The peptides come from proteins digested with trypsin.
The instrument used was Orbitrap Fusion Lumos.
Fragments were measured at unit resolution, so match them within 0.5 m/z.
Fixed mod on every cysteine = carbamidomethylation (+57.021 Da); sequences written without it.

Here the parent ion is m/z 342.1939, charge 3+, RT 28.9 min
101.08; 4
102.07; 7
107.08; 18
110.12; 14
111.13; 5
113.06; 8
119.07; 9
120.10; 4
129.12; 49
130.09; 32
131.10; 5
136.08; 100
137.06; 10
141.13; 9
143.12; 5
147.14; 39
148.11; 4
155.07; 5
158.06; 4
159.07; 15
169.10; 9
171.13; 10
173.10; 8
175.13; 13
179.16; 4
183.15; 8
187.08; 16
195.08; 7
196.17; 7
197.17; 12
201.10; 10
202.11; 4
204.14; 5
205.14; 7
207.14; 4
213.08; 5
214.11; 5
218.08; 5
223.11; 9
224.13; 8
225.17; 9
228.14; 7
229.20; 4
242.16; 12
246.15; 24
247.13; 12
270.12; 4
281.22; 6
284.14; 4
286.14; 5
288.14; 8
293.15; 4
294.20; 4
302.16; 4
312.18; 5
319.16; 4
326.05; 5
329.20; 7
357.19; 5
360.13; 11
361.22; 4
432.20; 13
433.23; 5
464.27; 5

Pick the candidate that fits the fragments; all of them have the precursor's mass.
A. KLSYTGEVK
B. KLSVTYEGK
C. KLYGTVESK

A, namely KLSYTGEVK. b and y ions with a match: 7 for A, 4 for B and 2 for C.

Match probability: 99%
Peak assignments: y1 (147.14) | y2 (246.15) | y4 (432.20) | b2 (242.16) | b3 (329.20) | y1-H2O (129.12) | b2-NH3 (225.17) | imm(Y) (136.08) | y4 13C (433.23)